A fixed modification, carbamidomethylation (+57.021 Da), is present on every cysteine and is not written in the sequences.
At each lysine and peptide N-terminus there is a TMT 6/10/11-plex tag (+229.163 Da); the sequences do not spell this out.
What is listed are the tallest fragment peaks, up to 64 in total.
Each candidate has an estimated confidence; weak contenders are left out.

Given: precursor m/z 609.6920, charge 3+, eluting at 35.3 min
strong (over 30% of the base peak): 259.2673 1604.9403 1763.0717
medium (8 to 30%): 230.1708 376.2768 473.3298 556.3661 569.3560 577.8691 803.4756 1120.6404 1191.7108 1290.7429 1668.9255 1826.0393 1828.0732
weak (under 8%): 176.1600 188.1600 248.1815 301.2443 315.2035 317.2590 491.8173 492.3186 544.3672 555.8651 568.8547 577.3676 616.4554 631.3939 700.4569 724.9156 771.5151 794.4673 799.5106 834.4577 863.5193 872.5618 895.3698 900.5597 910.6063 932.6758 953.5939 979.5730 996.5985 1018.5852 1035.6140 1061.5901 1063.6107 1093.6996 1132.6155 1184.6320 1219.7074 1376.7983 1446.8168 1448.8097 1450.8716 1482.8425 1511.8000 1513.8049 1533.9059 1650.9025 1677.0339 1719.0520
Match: M[Oxidation]KETYGVAPK
Confidence in the match: probable
Intensity explained: 22%
Backbone bonds with an ion: 6 of 9
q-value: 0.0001
From protein: Uncharacterized UDP-glucosyltransferase YdhE (ydhE, O05496)
Species: Bacillus subtilis
Precursor neutral mass: 1826.054 Da
Residues whose order the peaks leave open: K2-Y5
Assigned peaks: [(230.1708, "intact tag"), (376.2768, "y1"), (473.3298, "y2"), (544.3672, "y3"), (700.4569, "y5"), (799.5106, "b3-64"), (900.5597, "b4-64"), (1120.6404, "b6-64"), (1184.6320, "b6"), (1219.7074, "b7-64"), (1290.7429, "b8-64"), (1450.8716, "y9")]

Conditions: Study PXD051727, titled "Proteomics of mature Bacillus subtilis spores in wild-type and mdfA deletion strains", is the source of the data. Species sampled: Bacillus subtilis PY79. The sample: strain: PY79; material: mature spores; extract: high pH reversed-phase peptide fraction; fraction: 5. The proteins were cleaved with trypsin. Instrument: Orbitrap Fusion.